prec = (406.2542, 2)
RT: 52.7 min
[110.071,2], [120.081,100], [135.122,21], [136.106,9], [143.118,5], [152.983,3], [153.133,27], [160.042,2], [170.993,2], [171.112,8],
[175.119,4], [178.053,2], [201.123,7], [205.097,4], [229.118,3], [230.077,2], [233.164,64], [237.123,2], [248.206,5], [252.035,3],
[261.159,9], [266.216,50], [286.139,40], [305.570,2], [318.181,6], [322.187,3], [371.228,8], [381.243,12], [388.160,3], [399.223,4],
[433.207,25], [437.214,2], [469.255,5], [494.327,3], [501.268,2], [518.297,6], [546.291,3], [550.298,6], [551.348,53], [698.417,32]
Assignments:
y1	153.13
y2	266.22
y3	381.24
y4	494.33
y5	551.35
y6	698.42
b2	261.16
b3	318.18
b5	546.29
y1-H2O	135.12
y1-NH3	136.11
y2-H2O	248.21
a2	233.16
a5	518.30
internal-GL-CO	143.12
internal-GL	171.11
internal-LD-CO	201.12
internal-FG	205.10
internal-LD	229.12
internal-GLD	286.14
internal-GLDL	399.22
internal-FGLD	433.21
immonium F	120.08
Best candidate: IFGLDLK[Label:13C(6)] (likely); LFGLDIK[Label:13C(6)] (long shot)
Mass alone cannot separate the I and L versions.

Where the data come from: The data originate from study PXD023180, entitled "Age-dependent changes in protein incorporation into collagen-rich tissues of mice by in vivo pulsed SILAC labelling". Derived from Mus musculus. Sample details: treatment: pulsed SILAC heavy lysine diet. The enzyme used for digestion was trypsin. Spectra were acquired by HCD fragmentation.